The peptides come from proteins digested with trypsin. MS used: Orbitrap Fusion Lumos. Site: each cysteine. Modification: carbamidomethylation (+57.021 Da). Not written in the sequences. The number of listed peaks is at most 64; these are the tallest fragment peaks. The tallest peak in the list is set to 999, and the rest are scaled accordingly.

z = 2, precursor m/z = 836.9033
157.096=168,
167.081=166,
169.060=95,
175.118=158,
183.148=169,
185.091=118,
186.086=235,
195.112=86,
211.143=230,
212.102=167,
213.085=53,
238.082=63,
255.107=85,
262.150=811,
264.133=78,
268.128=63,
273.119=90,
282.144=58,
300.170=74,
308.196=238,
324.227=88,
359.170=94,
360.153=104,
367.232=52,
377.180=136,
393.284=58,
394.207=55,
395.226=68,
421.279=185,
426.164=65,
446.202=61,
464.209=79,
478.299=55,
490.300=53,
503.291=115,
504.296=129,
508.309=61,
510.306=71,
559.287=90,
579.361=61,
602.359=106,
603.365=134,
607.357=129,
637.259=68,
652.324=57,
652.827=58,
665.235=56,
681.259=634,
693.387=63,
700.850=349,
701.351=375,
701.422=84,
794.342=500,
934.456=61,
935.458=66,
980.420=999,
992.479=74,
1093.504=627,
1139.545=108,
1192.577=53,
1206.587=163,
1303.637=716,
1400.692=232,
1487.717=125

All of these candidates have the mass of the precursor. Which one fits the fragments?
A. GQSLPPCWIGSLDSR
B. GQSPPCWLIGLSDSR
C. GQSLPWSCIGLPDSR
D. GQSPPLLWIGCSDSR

Option D, GQSPPLLWIGCSDSR. Matched b and y ions: 9 for A, 12 for B, 8 for C and 17 for D.

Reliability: 0.99
Peaks accounted for:
- internal SP-28, 157.096
- internal SP-18, 167.081
- b2-17, 169.060
- y1, 175.118
- internal PL-28, 183.148
- internal SP, 185.091
- b2, 186.086
- internal PP, 195.112
- internal PL, 211.143
- b3-18, 255.107
- y2, 262.150
- internal SPP-18, 264.133
- b3, 273.119
- internal SPP, 282.144
- internal LW, 300.170
- internal PPL, 308.196
- internal PLL, 324.227
- y3-18, 359.170
- y3-17, 360.153
- y3, 377.180
- internal SPPL, 395.226
- internal PPLL, 421.279
- y4-18, 446.202
- y4, 464.209
- internal PLLW, 510.306
- internal PPLLW, 607.357
- y11(2+), 652.324
- y11(2+)+i, 652.827
- y6, 681.259
- b7, 693.387
- y12(2+), 700.850
- y12(2+)+i, 701.351
- y7, 794.342
- y8, 980.420
- y9, 1093.504
- b11-17, 1192.577
- y10, 1206.587
- y11, 1303.637
- y12, 1400.692
- y13, 1487.717